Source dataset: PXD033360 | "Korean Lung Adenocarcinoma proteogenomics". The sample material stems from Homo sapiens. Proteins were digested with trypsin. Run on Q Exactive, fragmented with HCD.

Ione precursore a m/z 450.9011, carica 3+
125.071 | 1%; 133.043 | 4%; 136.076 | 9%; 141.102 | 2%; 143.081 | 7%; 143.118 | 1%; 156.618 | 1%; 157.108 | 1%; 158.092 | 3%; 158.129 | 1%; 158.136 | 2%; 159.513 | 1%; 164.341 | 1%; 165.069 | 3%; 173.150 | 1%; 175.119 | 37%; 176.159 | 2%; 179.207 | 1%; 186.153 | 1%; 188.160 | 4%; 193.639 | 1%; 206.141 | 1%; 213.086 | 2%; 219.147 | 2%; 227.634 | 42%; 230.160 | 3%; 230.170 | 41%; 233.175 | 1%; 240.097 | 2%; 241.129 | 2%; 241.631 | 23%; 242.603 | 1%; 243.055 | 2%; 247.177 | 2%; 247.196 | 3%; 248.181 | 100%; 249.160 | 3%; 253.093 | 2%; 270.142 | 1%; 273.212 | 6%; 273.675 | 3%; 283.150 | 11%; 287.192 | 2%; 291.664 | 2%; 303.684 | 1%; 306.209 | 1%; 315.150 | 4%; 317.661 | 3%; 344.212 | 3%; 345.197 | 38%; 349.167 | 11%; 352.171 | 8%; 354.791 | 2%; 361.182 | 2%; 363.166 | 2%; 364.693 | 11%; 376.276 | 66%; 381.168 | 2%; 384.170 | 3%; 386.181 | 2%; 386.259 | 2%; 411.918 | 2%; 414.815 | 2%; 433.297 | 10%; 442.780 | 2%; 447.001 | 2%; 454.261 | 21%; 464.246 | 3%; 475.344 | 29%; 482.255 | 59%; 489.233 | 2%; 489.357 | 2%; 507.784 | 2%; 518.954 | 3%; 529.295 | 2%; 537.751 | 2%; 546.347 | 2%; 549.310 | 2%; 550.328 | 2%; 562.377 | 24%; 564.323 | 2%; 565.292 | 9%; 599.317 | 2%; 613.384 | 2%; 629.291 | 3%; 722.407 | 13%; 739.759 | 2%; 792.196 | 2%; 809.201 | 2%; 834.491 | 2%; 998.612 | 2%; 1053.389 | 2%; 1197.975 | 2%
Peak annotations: 376.276 [y1], 475.344 [y2], 562.377 [y3], 722.407 [y4], 345.197 [b1], 482.255 [b2], 241.631 [b2^2+], 629.291 [b3], 315.150 [b3^2+], 464.246 [b2-H2O], 565.292 [b3-CH4SO], 454.261 [a2], 133.043 [immonium C(cam)], 230.170 [whole tag]
Top candidate: [TMT6plex]-DHM[Oxidation]C[Carbamidomethyl]SVK[TMT6plex] - 0.99
Modified residues: a TMT 6/10/11-plex tag on the N-terminus, oxidation on M3, carbamidomethylation on C4 and a TMT 6/10/11-plex tag on K7
Calculated monoisotopic mass: 1349.6837 Da
Matched intensity: 47%
Protein match: Prostacyclin synthase (PTGIS, Q16647)
Location: 228-234
Organism: Homo sapiens
Measured neutral mass: 1349.681 Da
Order not shown by the fragments: none